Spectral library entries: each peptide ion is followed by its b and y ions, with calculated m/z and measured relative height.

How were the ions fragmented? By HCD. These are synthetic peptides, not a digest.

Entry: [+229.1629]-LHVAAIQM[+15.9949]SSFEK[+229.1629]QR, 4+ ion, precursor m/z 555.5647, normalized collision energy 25
240.660	30 <b(2)++>
290.194	70 <b(3)++>
325.713	120 <b(4)++>
361.232	180 <b(5)++>
417.774	30 <b(6)++>
462.573	20 <y(9)+++>
480.313	100 <b(2)>
481.803	30 <b(7)++>
500.268	20 <y(10)+++>
512.293	10 <y(6)++>
555.321	510 <b(8)++>
555.809	1000 <y(7)++>
579.382	20 <b(3)>
629.327	90 <y(8)++>
650.419	20 <b(4)>
693.356	180 <y(9)++>
721.456	40 <b(5)>
749.898	60 <y(10)++>
785.416	110 <y(11)++>
820.935	90 <y(12)++>
834.540	20 <b(6)>

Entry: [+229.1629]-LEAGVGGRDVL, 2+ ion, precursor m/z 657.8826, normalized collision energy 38
132.102	70 <y(1)>
231.170	140 <y(2)>
343.254	540 <b(1)>
472.297	580 <b(2)>
485.288	300 <b(8)++>
542.801	1000 <b(9)++>
559.320	40 <y(5)>
592.335	170 <b(10)++>
600.355	560 <b(4)>
616.341	120 <y(6)>
699.424	520 <b(5)>
715.410	60 <y(7)>
756.445	230 <b(6)>
772.431	240 <y(8)>
813.467	160 <b(7)>
843.468	460 <y(9)>
972.511	420 <y(10)>

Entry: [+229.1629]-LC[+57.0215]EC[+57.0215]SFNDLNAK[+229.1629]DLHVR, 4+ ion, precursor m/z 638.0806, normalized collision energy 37
175.119	510 <y(1)>
206.127	40 <y(3)++>
262.669	30 <y(4)++>
274.187	130 <y(2)>
343.254	710 <b(1)>
411.246	150 <y(3)>
498.811	50 <y(6)++>
503.285	1000 <b(2)>
524.330	710 <y(4)>
534.330	150 <y(7)++>
591.351	250 <y(8)++>
632.328	780 <b(3)>
647.893	270 <y(9)++>
705.407	180 <y(10)++>
762.428	220 <y(11)++>
792.358	340 <b(4)>
835.962	70 <y(12)++>
879.390	300 <b(5)>
996.615	30 <y(6)>
1067.652	30 <y(7)>
1181.695	30 <y(8)>
1255.528	40 <b(8)>

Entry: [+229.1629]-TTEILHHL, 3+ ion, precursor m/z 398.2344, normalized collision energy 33
132.102	450 <y(1)>
269.161	880 <y(2)>
331.218	210 <b(1)>
406.220	460 <y(3)>
432.266	550 <b(2)>
519.304	270 <y(4)>
561.308	1000 <b(3)>
632.388	70 <y(5)>
674.392	240 <b(4)>
787.476	90 <b(5)>

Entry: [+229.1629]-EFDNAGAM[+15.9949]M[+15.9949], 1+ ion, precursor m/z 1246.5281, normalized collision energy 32
166.053	10 <y(1)>
313.089	40 <y(2)>
359.213	250 <b(1)>
384.126	20 <y(3)>
506.281	160 <b(2)>
621.308	1000 <b(3)>
735.351	550 <b(4)>
806.388	500 <b(5)>
863.410	500 <b(6)>
934.447	730 <b(7)>
1081.482	90 <b(8)>

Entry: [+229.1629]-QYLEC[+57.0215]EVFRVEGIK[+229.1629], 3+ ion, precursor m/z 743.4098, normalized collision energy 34
120.081	240 <F immonium>
358.229	830 <b(1)>
376.276	950 <y(1)>
465.800	90 <y(6)++>
489.360	130 <y(2)>
521.292	270 <b(2)>
539.335	80 <y(7)++>
546.381	1000 <y(3)>
588.869	790 <y(8)++>
634.376	330 <b(3)>
653.390	100 <y(9)++>
675.424	440 <y(4)>
727.869	560 <b(9)++>
733.405	840 <y(10)++>
763.419	500 <b(4)>
774.492	530 <y(5)>
797.927	350 <y(11)++>
841.924	390 <b(11)++>
854.469	320 <y(12)++>
870.435	130 <b(12)++>
923.449	110 <b(5)>
926.977	190 <b(13)++>
936.000	680 <y(13)++>
1052.492	470 <b(6)>
1151.560	180 <b(7)>

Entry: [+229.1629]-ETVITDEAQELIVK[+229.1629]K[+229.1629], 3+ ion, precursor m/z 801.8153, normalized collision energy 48
359.213	840 <b(1)>
367.270	20 <y(2)++>
376.276	510 <y(1)>
416.805	30 <y(3)++>
460.260	1000 <b(2)>
473.347	20 <y(4)++>
529.889	20 <y(5)++>
559.329	980 <b(3)>
658.439	10 <y(7)++>
672.413	450 <b(4)>
733.534	130 <y(2)>
773.461	120 <b(5)>
832.602	90 <y(3)>
888.488	380 <b(6)>
945.686	40 <y(4)>
1017.530	160 <b(7)>
1058.770	20 <y(5)>
1088.567	60 <b(8)>
1216.626	20 <b(9)>
1345.668	20 <b(10)>